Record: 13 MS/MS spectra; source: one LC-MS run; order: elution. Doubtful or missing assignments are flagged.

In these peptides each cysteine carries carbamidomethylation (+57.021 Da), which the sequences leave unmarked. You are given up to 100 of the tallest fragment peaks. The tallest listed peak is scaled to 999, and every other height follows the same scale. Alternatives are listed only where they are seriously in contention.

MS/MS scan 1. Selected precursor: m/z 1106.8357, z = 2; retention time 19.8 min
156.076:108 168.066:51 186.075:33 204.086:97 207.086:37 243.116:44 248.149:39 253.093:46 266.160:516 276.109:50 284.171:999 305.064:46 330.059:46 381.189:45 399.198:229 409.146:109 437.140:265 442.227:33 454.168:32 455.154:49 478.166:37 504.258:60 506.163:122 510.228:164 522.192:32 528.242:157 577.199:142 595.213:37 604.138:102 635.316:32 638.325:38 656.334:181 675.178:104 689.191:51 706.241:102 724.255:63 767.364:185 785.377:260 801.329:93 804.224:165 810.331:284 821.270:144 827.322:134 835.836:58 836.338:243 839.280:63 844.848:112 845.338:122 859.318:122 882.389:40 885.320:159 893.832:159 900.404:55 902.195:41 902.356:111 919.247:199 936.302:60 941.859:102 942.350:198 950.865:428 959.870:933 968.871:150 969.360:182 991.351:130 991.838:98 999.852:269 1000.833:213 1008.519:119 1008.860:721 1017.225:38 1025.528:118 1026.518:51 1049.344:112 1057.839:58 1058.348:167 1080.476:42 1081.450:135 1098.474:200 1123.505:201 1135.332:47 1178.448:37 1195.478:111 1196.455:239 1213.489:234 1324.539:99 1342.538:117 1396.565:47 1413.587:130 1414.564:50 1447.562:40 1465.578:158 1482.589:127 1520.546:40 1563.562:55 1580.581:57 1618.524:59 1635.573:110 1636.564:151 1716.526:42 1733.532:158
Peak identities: 266.160 y2-H2O, 284.171 y2, 381.189 y3-H2O, 399.198 y3, 437.140 b4-H3PO4, 510.228 y4-H2O, 528.242 y4, 604.138 b5-H3PO4, 638.325 y5-H2O, 656.334 y5, 675.178 b6-H3PO4, 767.364 y6-H2O, 785.377 y6, 804.224 b7-H3PO4, 859.318 y14-H3PO4^2, 882.389 y7-H2O, 900.404 y7, 902.195 b7, 919.247 b8-H3PO4, 1017.225 b8, 1057.839 parent-H3PO4^2, 1098.474 y9-H3PO4, 1196.455 y9, 1213.489 y10-H3PO4, 1342.538 y11-H3PO4, 1580.581 y13-H3PO4
Hits:
- DDS(ph)HS(ph)AEDS(ph)EDEKEDHK: 95%
Modified residues: phosphorylation on S3, phosphorylation on S5 and phosphorylation on S9 | Backbone bonds with an ion: 8 of 16 | Precursor neutral mass: 2211.657 Da | Stretches of unproven order: D1-E7, S9-E10, H16-K17

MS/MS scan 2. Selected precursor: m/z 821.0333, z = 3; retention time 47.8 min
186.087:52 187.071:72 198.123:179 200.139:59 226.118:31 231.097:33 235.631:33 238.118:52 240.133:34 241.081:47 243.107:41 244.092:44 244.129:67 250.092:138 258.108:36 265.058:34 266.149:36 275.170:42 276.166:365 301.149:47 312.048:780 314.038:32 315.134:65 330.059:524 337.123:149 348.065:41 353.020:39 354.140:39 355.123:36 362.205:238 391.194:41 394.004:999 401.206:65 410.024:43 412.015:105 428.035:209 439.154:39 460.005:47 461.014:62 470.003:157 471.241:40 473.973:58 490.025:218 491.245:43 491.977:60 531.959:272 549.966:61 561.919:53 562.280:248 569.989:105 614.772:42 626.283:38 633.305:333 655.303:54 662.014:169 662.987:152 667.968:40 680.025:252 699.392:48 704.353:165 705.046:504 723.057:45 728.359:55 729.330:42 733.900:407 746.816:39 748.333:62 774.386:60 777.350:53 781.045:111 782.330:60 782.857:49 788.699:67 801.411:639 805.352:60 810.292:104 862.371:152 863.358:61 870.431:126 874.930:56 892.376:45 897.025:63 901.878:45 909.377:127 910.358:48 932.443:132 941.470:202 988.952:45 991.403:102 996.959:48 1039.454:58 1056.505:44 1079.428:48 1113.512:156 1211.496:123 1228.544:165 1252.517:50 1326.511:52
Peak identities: 186.087 b2, 200.139 y2-H2O, 240.133 internal-PAA, 243.107 b3, 244.092 internal-GDA, 275.170 y3, 354.140 b4-NH3, 362.205 y4, 401.206 y9^2, 471.241 y11-H3PO4^2, 491.245 y5, 562.280 y6, 614.772 y14-H3PO4^2, 704.353 y8, 728.359 y16-H3PO4^2, 777.350 y16^2, 801.411 y9, 870.431 y10-H3PO4, 874.930 y19-H3PO4^2, 941.470 y11-H3PO4, 1039.454 y11, 1056.505 y12-H3PO4, 1113.512 y13-H3PO4, 1211.496 y13, 1228.544 y14-H3PO4, 1326.511 y14
Hits:
- ANGQENGHVKVN(deam)GDAS(ph)PAAAESGAK isolated at M+1: 90%
Modified residues: deamidation on N12 and phosphorylation on S16 | Backbone bonds with an ion: 12 of 24 | Precursor neutral mass: 2460.078 Da (M+1 peak) | Stretches of unproven order: A1-N2, Q4-V9, K10-V11, G13-D14, A15-S16, G23-K25

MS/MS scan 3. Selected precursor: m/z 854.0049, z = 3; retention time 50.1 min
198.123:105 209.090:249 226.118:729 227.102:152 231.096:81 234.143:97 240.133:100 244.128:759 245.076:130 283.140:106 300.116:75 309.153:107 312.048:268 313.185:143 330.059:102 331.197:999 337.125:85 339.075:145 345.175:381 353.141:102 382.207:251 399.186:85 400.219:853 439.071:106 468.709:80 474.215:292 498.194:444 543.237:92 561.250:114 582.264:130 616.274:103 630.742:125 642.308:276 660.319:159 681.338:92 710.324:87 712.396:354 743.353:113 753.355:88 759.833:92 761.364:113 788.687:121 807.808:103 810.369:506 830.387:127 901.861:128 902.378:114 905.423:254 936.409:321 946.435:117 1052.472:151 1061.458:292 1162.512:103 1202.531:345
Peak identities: 226.118 b2-H2O, 227.102 b2-NH3, 231.096 internal-TE, 234.143 y2, 244.128 b2, 313.185 y3-H2O, 331.197 y3, 345.175 b3, 400.219 y4-H3PO4, 468.709 y9-H3PO4^2, 474.215 b4, 498.194 y4, 543.237 b5-H2O, 561.250 b5, 630.742 y11^2, 642.308 b6-H2O, 660.319 b6, 712.396 y7-H3PO4, 743.353 b7-H2O, 761.364 b7, 807.808 y15-H3PO4^2, 810.369 y7, 830.387 b8-H2O, 901.861 y17-H3PO4^2, 905.423 b9, 936.409 y9-H3PO4, 1162.512 y11-H3PO4, 1202.531 b12-H3PO4
Hits:
- DKTESVTSGPMS(ph)PEGS(ph)PSKS(ph)PSK: 90%
Modified residues: phosphorylation on S12, phosphorylation on S16 and phosphorylation on S20 | Backbone bonds with an ion: 12 of 22 | Precursor neutral mass: 2558.993 Da | Stretches of unproven order: D1-K2, S8-G9, P10-S12, P13-S16, P17-K19, S22-K23

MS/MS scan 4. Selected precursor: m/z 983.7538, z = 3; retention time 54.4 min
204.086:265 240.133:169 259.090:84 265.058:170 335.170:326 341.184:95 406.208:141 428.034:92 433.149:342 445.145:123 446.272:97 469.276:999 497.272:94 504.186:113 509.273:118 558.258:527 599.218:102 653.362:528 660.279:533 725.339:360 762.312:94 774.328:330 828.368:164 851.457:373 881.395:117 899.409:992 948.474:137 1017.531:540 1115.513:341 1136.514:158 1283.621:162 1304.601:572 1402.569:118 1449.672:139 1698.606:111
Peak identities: 240.133 internal-PAA, 265.058 internal-S(ph)P, 433.149 internal-PAS(ph)P, 469.276 y4, 504.186 internal-PAS(ph)PA, 509.273 y10-H3PO4^2, 558.258 y10^2, 653.362 y6, 660.279 b6, 725.339 y14-H3PO4^2, 774.328 y14^2, 828.368 b8, 851.457 y8, 881.395 b9-H2O, 899.409 b9, 1017.531 y10-H3PO4, 1115.513 y10, 1136.514 b12-H3PO4, 1283.621 y12, 1304.601 b14-H3PO4, 1402.569 b14, 1449.672 y14-H3PO4
Hits:
- ASDEKEPAAPAS(ph)PAPS(ph)PAPS(ph)PTPSPPQK: 85%
Modified residues: phosphorylation on S12, phosphorylation on S16 and phosphorylation on S20 | Backbone bonds with an ion: 9 of 27 | Precursor neutral mass: 2948.240 Da | Stretches of unproven order: A1-E6, P7-A8, P10-A14, P15-S16, P17-A18, P19-S20, P21-T22, P23-S24, P25-K28

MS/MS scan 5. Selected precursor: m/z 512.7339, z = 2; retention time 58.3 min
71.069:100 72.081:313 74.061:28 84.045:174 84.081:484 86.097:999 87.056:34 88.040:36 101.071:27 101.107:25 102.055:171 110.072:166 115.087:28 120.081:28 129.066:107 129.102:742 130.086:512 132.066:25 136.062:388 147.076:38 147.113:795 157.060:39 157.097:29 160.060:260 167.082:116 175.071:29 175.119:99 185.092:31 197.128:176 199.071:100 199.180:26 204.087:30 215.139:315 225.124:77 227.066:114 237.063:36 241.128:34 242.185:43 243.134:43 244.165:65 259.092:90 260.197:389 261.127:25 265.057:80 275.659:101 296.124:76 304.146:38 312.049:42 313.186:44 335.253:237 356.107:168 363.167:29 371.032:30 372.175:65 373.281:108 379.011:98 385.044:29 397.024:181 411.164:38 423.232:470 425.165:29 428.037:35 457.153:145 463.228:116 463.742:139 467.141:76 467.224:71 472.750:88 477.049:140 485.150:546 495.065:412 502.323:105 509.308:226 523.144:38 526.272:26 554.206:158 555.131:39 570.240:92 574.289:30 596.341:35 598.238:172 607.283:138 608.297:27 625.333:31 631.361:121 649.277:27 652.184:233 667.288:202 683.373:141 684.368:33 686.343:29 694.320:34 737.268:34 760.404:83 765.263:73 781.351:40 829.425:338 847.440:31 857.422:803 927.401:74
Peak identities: 84.045 imm E-H2O, 84.081 imm K-NH3, 86.097 imm L/I, 101.107 imm K, 102.055 imm E, 129.102 y1-H2O, 130.086 y1-NH3, 147.113 y1, 167.082 b2-H3PO4, 237.063 a2, 242.185 y2-H2O, 260.197 y2, 265.057 b2, 296.124 b3-H3PO4, 372.175 internal-EEI, 373.281 y3, 425.165 b4-H3PO4, 463.742 parent-H3PO4^2, 502.323 y4, 523.144 b4, 554.206 b5-H3PO4, 555.131 internal-S(ph)EEE, 631.361 y5, 652.184 b5, 667.288 b6-H3PO4, 737.268 a6, 760.404 y6, 765.263 b6, 829.425 y7-H3PO4, 927.401 y7
Hits:
- PS(ph)EEEIIK: 99%
Modified residues: phosphorylation on S2 | Backbone bonds with an ion: 7 of 7 | Precursor neutral mass: 1023.453 Da | Stretches of unproven order: none

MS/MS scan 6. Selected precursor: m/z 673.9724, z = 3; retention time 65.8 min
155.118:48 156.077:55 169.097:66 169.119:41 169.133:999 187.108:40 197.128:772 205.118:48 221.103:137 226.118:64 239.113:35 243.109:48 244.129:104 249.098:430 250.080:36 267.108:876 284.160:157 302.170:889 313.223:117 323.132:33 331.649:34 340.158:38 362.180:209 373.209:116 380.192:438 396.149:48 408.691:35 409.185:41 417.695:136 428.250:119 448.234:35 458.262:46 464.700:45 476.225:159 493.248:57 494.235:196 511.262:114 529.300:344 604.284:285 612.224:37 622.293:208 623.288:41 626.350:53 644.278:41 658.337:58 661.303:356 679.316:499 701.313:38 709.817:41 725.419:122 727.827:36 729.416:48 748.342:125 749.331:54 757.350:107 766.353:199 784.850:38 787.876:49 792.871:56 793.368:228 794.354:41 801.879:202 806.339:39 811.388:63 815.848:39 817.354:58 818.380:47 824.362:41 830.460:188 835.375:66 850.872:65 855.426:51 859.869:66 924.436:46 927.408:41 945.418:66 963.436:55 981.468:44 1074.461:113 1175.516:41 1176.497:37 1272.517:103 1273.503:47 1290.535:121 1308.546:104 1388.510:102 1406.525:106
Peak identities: 169.097 internal-AP, 169.133 internal-PV-CO, 187.108 y2-H2O, 197.128 internal-PV, 205.118 y2, 239.113 a2, 243.109 internal-NQ, 244.129 internal-DK, 249.098 b2-H2O, 267.108 b2, 284.160 y3-H2O, 302.170 y3, 313.223 internal-KLA, 331.649 b6-NH3^2, 340.158 b6^2, 362.180 b3-H2O, 373.209 y4, 380.192 b3, 428.250 internal-DKLA, 458.262 internal-TDKL, 476.225 b4-H2O, 493.248 internal-HLNQ, 494.235 b4, 604.284 b5-H2O, 622.293 b5, 661.303 b6-H2O, 679.316 b6, 729.416 y7, 748.342 b7-H2O, 766.353 b7, 815.848 b14-NH3^2, 824.362 b14^2, 830.460 y8, 835.375 b8-H3PO4, 850.872 b15-H2O^2, 859.869 b15^2, 963.436 b9-H3PO4, 1308.546 b12-H3PO4, 1388.510 b12-H2O, 1406.525 b12
Hits:
- EHLNQGSS(ph)QETDKLAPVS: 95%
Modified residues: phosphorylation on S8 | Backbone bonds with an ion: 12 of 17 | Precursor neutral mass: 2018.895 Da | Stretches of unproven order: E1-H2, S8-E10, K13-L14, V17-S18

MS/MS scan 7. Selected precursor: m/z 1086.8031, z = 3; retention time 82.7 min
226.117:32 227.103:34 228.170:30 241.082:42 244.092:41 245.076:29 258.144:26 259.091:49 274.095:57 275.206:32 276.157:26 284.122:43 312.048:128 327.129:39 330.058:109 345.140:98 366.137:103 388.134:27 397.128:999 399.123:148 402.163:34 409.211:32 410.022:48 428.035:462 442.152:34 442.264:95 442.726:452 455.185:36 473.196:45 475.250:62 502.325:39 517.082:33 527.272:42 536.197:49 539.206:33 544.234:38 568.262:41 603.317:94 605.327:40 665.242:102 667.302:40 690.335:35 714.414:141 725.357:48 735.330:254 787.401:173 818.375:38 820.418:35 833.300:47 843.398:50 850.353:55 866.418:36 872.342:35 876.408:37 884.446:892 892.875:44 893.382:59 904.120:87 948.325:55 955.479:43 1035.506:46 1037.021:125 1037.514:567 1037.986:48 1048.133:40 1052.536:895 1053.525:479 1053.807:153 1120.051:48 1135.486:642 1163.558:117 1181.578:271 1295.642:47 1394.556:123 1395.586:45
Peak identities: 244.092 b3, 345.140 internal-ATGD, 442.152 b5-H3PO4, 442.726 y9^2, 475.250 y5, 539.206 b6-H3PO4, 603.317 y6, 690.335 y7, 735.330 b8-H3PO4, 787.401 y8, 833.300 b8, 850.353 b9-H3PO4, 884.446 y9, 948.325 b9, 955.479 y10, 1035.506 y11-NH3, 1052.536 y11, 1163.558 y12-H2O, 1181.578 y12, 1394.556 b15-H3PO4
Hits:
- GEGES(ph)PPVN(deam)GTDEAAGATGDAIEPAPPSQGAEAK: 90%
Modified residues: phosphorylation on S5 and deamidation on N9 | Backbone bonds with an ion: 11 of 33 | Precursor neutral mass: 3257.387 Da | Stretches of unproven order: G1-G3, E4-V8, G10-I22, G30-K34

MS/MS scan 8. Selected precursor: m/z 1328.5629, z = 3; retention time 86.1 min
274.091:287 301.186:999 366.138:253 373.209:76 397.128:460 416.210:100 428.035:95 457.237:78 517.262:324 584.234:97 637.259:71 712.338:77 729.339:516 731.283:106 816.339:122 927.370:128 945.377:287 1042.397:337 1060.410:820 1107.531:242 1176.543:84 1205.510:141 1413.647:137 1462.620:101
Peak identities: 301.186 y3, 416.210 y4, 517.262 y5, 729.339 y7, 731.283 b7, 927.370 b9-H2O, 945.377 b9, 1042.397 b10-H2O, 1060.410 b10
Hits:
- EDEKGGDVDDPENQNSALVDTDASGGLT(ph)KESPDTN(deam)GPK isolated at M+1: 60%
Precursor neutral mass: 3982.667 Da (M+1 peak)

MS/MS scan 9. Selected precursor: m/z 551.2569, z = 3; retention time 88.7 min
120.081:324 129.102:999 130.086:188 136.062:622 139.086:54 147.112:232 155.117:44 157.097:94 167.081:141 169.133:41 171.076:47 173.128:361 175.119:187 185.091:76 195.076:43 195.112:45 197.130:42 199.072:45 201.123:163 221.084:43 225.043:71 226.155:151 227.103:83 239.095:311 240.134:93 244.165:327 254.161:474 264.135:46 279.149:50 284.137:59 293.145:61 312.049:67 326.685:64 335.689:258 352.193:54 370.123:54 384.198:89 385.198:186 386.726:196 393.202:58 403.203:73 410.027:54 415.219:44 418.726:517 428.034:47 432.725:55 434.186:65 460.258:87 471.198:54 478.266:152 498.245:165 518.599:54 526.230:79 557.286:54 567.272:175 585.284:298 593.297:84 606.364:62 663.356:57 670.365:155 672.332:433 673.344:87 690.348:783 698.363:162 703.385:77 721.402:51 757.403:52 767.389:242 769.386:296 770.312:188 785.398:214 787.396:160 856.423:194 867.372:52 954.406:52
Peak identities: 120.081 imm F, 129.102 y1-H2O, 130.086 y1-NH3, 147.112 y1, 157.097 y3-H3PO4^2, 167.081 internal-SP-H2O, 173.128 internal-SI-CO, 185.091 internal-SP, 195.112 internal-PP, 201.123 internal-SI, 226.155 y2-H2O, 244.165 y2, 254.161 b2, 284.137 b5-H2O^2, 293.145 b5^2, 384.198 b7-H2O^2, 385.198 y7-H3PO4^2, 393.202 b7^2, 432.725 b8-H2O^2, 434.186 y7^2, 460.258 y4-H3PO4, 498.245 b4, 518.599 parent-H3PO4^3, 557.286 a5, 567.272 b5-H2O, 585.284 b5, 672.332 y6-H3PO4, 698.363 b6, 721.402 b7-CH4SO, 757.403 a7, 767.389 b7-H2O, 769.386 y7-H3PO4, 770.312 y6, 785.398 b7, 856.423 y8-H3PO4, 867.372 y7, 954.406 y8
Hits:
- PRPM(ox)SISPPDFS(ph)PK: 75%
- PRP(ox)MSISPPDFS(ph)PK: 20%
Positional isomers that this scan does not fully resolve.
Precursor neutral mass: 1650.749 Da

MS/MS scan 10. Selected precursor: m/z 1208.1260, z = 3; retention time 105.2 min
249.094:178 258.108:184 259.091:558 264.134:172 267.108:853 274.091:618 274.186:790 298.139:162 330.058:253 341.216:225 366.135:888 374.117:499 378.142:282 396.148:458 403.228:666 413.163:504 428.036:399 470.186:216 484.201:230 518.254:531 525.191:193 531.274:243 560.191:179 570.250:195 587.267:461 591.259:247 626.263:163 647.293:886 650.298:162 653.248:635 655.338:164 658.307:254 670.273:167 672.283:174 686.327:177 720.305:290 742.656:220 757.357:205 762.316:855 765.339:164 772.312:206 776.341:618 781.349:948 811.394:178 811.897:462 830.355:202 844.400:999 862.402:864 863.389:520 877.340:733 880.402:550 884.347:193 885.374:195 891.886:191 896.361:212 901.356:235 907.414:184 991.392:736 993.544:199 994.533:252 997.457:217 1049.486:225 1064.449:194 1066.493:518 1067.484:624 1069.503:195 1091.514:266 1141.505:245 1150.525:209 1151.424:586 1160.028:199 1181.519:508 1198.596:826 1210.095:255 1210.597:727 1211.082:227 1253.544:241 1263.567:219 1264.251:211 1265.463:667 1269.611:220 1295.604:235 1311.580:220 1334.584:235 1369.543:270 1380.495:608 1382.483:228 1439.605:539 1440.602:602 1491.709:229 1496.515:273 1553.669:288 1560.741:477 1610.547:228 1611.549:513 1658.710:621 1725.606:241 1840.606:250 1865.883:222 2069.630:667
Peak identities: 249.094 b2-H2O, 258.108 internal-EQ, 259.091 internal-EE, 267.108 b2, 274.186 y2, 374.117 internal-DEE, 378.142 b3-H2O, 396.148 b3, 403.228 y3, 518.254 y4, 525.191 b4, 591.259 b9^2, 647.293 y5, 653.248 b5, 720.305 b11^2, 762.316 y6, 781.349 b6, 862.402 b7-H2O, 863.389 b7-NH3, 877.340 y7, 880.402 b7, 991.392 y8, 1066.493 b8, 1151.424 y9, 1181.519 b9, 1265.463 y10, 1380.495 y11, 1439.605 b11, 1440.602 b11 M+1, 1610.547 y13, 1611.549 y13 M+1, 1840.606 y15
Hits:
- HEEEQKVWDEEINDDDDDDNCNDDEDEVR isolated at M+1: 85%
- HEEEQKVWDEEIN(deam)DDDDDDNCNDDEDEVR: 15%
Deamidation and a 13C precursor both add about 1 Da.
Modified residues: only the fixed ones | Backbone bonds with an ion: 21 of 28 | Precursor neutral mass: 3621.356 Da (M+1 peak) | Stretches of unproven order: H1-E2, I12-D14, V28-R29

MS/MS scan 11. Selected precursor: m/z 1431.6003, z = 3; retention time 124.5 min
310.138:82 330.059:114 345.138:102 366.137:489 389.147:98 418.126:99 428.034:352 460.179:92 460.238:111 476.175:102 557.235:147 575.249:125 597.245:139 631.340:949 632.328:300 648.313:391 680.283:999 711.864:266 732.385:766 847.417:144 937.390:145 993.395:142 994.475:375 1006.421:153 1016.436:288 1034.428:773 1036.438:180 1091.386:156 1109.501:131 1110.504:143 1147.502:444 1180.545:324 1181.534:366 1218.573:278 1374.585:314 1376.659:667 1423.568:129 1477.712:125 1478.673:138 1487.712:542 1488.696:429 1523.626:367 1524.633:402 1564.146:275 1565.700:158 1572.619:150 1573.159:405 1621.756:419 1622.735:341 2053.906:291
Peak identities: 310.138 internal-PPD, 345.138 b3, 389.147 internal-QEM, 460.238 y4-NH3, 476.175 b4, 557.235 b5-H2O, 575.249 b5, 597.245 internal-PPDSAE, 631.340 y6, 732.385 y7, 847.417 y8, 994.475 y9, 1006.421 a9, 1034.428 b9, 1109.501 y10, 1110.504 y10 M+1, 1147.502 b10, 1180.545 y11, 1374.585 y26^2, 1376.659 y13, 1477.712 y14, 1564.146 y30-NH3^2, 1572.619 y30^2, 1621.756 y16, 2053.906 y20
Hits:
- SQEMVMEQAIPPDSAET(ph)PTDSETDGSTPVADFDTPGTTQK isolated at M+2: 60%
- SQEMVMEQAIPPDS(ph)AETPTDSETDGSTPVADFDTPGTTQK isolated at M+2: 15%
- SQEMVMEQAIPPDSAETPTDS(ph)ETDGSTPVADFDTPGTTQK isolated at M+2: 5%
- SQEMVMEQAIPPDSAETPT(ph)DSETDGSTPVADFDTPGTTQK isolated at M+2: 5%
Positional isomers that this scan does not fully resolve.
Precursor neutral mass: 4291.779 Da (M+2 peak)

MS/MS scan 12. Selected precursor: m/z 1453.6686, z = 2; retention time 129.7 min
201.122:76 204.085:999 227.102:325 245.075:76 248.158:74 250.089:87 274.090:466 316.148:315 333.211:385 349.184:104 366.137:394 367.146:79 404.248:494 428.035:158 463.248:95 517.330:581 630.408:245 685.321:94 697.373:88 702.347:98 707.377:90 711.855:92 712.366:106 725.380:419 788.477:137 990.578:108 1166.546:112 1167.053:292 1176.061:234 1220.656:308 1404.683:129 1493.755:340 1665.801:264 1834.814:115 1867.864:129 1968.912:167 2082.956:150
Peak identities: 201.122 internal-SL, 333.211 y3, 404.248 y4, 517.330 y5, 630.408 y6, 725.380 b8-H3PO4, 788.477 y8, 990.578 y10, 1166.546 y24-H2O^2, 1167.053 y24-NH3^2, 1220.656 y12, 1493.755 y15, 1665.801 y17, 1867.864 y19, 1968.912 y20, 2082.956 y21
Hits:
- T(ph)SSLSPGLNTSN(deam)GDGSETETTSAILASVK isolated at M+1: 85%
Modified residues: phosphorylation on T1 and deamidation on N12 | Backbone bonds with an ion: 12 of 28 | Precursor neutral mass: 2905.323 Da (M+1 peak) | Stretches of unproven order: T1-L8, S11-N12, G13-D14, G15-E17, T18-E19, S22-A23, S27-K29

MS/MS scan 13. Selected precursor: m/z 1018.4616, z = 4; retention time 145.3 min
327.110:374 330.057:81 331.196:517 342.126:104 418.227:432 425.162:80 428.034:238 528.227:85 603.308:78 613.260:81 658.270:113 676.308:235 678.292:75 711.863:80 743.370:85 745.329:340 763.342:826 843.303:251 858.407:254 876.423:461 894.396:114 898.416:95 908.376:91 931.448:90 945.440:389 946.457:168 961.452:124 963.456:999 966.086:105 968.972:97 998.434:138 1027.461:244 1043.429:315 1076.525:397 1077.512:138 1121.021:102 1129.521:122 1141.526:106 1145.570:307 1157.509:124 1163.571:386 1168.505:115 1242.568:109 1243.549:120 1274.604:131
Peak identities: 327.110 b3-H3PO4, 331.196 y3, 342.126 internal-PED, 418.227 y4, 676.308 y6, 745.329 y7-H2O, 763.342 y7, 858.407 y8-H2O, 876.423 y8, 945.440 y9-H2O, 963.456 y9, 1145.570 y11-H2O, 1163.571 y11, 1274.604 y12-NH3
Hits:
- S(ph)PCGLTEQYLHTDRWPEVSPEDTQSLSLSEESPSK isolated at M+1: 35%
- SPCGLTEQYLHTDRWPEVS(ph)PEDTQSLSLSEESPSK isolated at M+1: 20%
Positional isomers that this scan does not fully resolve.
Precursor neutral mass: 4069.817 Da (M+1 peak)

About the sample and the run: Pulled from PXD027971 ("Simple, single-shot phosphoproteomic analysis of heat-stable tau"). The study's record names Macaca mulatta and Rattus norvegicus. Conditions of this sample: material: dorsolateral prefrontal cortex; time: 28.6 years of age; age group: aged; extract: heat-stable fraction, TiO2 phosphopeptide enrichment. The sample was digested using trypsin. Note that the instrument was Q Exactive.